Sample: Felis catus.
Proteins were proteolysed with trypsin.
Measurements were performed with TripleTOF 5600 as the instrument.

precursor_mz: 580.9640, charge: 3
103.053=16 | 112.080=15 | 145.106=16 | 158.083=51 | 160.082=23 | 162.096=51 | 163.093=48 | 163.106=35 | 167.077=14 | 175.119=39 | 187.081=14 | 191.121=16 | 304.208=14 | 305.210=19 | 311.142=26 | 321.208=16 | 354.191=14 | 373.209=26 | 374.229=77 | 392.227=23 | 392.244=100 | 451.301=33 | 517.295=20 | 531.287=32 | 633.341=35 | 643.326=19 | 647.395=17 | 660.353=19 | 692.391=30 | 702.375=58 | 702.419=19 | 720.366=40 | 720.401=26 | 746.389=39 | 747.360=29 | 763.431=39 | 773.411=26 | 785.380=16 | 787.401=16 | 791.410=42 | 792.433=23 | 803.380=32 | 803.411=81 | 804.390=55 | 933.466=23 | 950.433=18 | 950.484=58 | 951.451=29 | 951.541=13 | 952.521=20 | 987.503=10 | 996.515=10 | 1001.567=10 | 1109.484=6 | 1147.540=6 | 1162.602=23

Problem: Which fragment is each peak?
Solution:
175.119  y1+
392.244  b1+
531.287  y4+
633.341  b4+
702.375  b5-H2O+
746.389  y6+
773.411  b6-H2O+
785.380  y7-H2O+
791.410  b6+
803.411  y7+
950.484  y8+
1147.540  y11-H2O+

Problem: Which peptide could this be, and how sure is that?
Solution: (itraq8)-SPSGSAFGSQENLR
Probability correct: 99%

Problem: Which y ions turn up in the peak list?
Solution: y1, y4, y6, y7 and y8.

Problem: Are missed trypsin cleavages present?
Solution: Count: 0.